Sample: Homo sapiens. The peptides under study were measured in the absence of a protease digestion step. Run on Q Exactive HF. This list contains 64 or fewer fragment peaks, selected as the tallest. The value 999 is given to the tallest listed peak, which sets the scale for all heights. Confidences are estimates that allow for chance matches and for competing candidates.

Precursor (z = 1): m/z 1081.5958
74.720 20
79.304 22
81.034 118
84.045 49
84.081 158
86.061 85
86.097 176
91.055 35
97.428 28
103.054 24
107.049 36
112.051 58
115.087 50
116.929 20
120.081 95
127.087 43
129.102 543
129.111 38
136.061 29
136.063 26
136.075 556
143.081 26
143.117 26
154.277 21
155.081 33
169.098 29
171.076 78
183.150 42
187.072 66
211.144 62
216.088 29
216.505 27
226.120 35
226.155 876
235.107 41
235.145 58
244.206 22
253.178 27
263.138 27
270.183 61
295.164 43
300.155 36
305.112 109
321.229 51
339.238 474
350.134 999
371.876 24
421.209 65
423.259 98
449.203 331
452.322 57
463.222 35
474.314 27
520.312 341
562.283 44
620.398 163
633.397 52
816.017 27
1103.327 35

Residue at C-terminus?
It is tyrosine (Y).

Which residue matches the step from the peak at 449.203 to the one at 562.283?
The step is 113.080; leucine or isoleucine (L/I) has residue mass 113.084 and matches it.

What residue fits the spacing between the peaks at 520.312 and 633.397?
The interval measures 113.085 and matches leucine or isoleucine (L/I), residue mass 113.084.

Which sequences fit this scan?
DAYVLPKLY
Confidence: 99%

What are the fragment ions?
84.081 imm(K-NH3)
86.097 imm(L/I)
136.075 imm(Y)
187.072 b2
295.164 y2
339.238 int LPK
350.134 b3
421.209 a4
423.259 y3
449.203 b4
452.322 int LPKL
520.312 y4
562.283 b5
633.397 y5

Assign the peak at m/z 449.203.
m/z 449.203 corresponds to b4, i.e. the first 4 residues (DAYV), charge 1+.

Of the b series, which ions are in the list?
b2, b3, b4 and b5.